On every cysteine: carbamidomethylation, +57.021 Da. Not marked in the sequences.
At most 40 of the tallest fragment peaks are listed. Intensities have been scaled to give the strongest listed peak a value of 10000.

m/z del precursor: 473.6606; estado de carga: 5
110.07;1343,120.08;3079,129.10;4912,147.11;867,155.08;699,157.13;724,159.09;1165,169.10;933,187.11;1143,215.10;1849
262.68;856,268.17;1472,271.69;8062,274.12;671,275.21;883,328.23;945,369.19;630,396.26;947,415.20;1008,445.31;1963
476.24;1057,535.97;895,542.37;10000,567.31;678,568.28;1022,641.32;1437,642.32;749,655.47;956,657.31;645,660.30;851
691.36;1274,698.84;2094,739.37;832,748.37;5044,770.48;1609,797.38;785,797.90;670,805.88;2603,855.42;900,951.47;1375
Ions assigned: 147.11 = y1 +K, 275.21 = y2 +K, 445.31 = y4 +GL, 542.37 = y5 +P, 271.69 = y5^2+, 328.23 = y6^2+ +L, 770.48 = y7 +D, 535.97 = y15^3+, 215.10 = b2 +VD, 568.28 = b10^2+, 691.36 = b12^2+ +VF, 748.37 = b13^2+ +N, 797.90 = b14^2+ +V, 855.42 = b15^2+ +D, 129.10 = y1-H2O, 739.37 = b13-H2O^2+, 187.11 = a2, 155.08 = int(PG), 169.10 = int(PA), 268.17 = int(LPG), 396.26 = int(PGLK), 110.07 = H immonium, 120.08 = F immonium, 159.09 = W immonium
Top candidate: VDWKETPAAHVFNVDLPGLKK
Match confidence: 99%
Precursor mass error: +1.2 ppm
Matched intensity: 75%
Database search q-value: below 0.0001
Residues the ladder does not order: V1-D2, W3-T6, P7-H10, V11-F12, G18-L19

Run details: Recorded for this sample: material: tempeh; extract: SDS lysate, S-Trap tryptic peptides. Cleaved with trypsin. Precursors were fragmented using HCD; instrument: Orbitrap Exploris 480.